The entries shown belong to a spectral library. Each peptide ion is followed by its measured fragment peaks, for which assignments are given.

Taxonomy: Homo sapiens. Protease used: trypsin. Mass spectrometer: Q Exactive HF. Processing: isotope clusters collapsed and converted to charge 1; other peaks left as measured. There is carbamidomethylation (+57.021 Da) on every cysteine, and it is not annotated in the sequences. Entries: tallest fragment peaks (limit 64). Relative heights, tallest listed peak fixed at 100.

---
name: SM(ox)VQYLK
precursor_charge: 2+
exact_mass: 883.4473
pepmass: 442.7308
mz_array: [484.3246, 650.3879, 784.4319, 820.4566, 154.0500, 235.0748, 147.1129, 423.2603, 171.0765, 391.1975, 129.1025, 599.3516, 551.3192, 143.0816, 136.0395, 733.4243, 228.1344, 130.0865, 770.4155, 709.3993, 727.4106, 101.0715, 200.0378, 260.1970, 213.6838, 175.1191, 157.0973, 534.2931, 673.3632, 242.6660, 218.0484, 616.3418, 767.4046, 533.3090, 301.1140, 136.0759, 213.6913, 244.0928, 284.0878, 288.2031, 710.3832, 153.0661, 400.1826, 334.1433, 285.1555, 213.6955, 155.0818, 561.2679, 543.2565, 462.2024, 398.2057, 186.0876, 137.0472, 405.2138, 797.4226, 292.1294, 504.2821, 543.2887, 660.3722, 174.1239, 217.0645, 402.2191, 270.1450, 467.2980]
intensity_array: [100, 78, 53, 43, 40, 36, 33, 27, 25, 24, 23, 21, 19, 19, 18, 18, 18, 16, 15, 15, 13, 13, 12, 12, 11, 11, 10, 10, 10, 9, 8, 7, 7, 7, 6, 6, 5, 5, 5, 5, 5, 4, 4, 4, 4, 4, 4, 4, 4, 4, 4, 4, 3, 3, 3, 3, 3, 3, 3, 3, 3, 2, 2, 2]
annotation: [null, "y5", null, null, null, "b2", "y1", "y3", "b2-CH4SO", "int(VQY)", "y1-H2O", null, "y4", null, null, "y6-CH4SO", null, "y1-NH3", null, null, null, "imm Q", null, "y2", null, null, null, "y4-NH3", null, null, null, null, null, "y4-H2O", null, "imm Y", null, null, null, null, null, null, null, "b3", null, null, null, "b5-CH4SO", null, "b4", "b4-CH4SO", null, null, "int(QYL)", "y6", null, "int(VQYL)", null, null, null, "b2-H2O", null, "b3-CH4SO", null]
Probability: 0.99

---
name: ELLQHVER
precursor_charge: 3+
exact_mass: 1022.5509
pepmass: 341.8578
mz_array: [540.2893, 197.1286, 651.3214, 650.3372, 129.1025, 781.4316, 746.3943, 175.1191, 403.2301, 147.1129, 120.0811, 908.4761, 130.0865, 110.0717, 136.0759, 249.0983, 585.3726, 131.1181, 304.1614, 214.1481, 215.1392, 617.3510, 682.4241, 129.0660, 242.1499, 102.0556, 141.0660, 225.1234, 407.1594, 668.3481, 258.1450, 276.1552, 324.1015, 214.1415, 185.1649, 389.2395, 226.5833, 221.1036, 101.0715, 199.1808, 143.1180, 439.2573, 520.2447, 334.6769, 240.1346, 379.2088, 292.1327, 112.0874, 610.3287, 213.1600, 201.1233, 360.0287, 244.1654, 388.2553, 523.2952, 409.2299, 297.8159, 296.1060, 113.0713, 554.3409, 359.8163, 119.0496, 492.2485, 243.1343]
intensity_array: [100, 77, 74, 71, 48, 37, 35, 34, 34, 30, 19, 18, 17, 17, 17, 17, 16, 16, 16, 14, 13, 10, 10, 9, 9, 9, 9, 9, 8, 8, 8, 8, 8, 8, 8, 7, 7, 6, 6, 6, 6, 6, 6, 6, 5, 5, 5, 5, 5, 5, 5, 5, 5, 4, 4, 4, 4, 4, 4, 4, 4, 4, 4, 4]
annotation: ["y4", null, "y5-NH3", "y5-H2O", null, "y6", null, "y1", "y3", null, null, null, null, "imm H", null, null, null, null, "y2", null, "a2", null, null, null, "int(LQ)", "a1", null, "b2-H2O", null, "y5", null, null, null, null, null, null, null, null, "imm Q", null, null, null, null, "y5++", null, "int(LQH)", null, "imm R-NH3", null, null, null, null, null, null, null, null, null, null, null, null, null, null, null, "b2"]
Probability: 0.99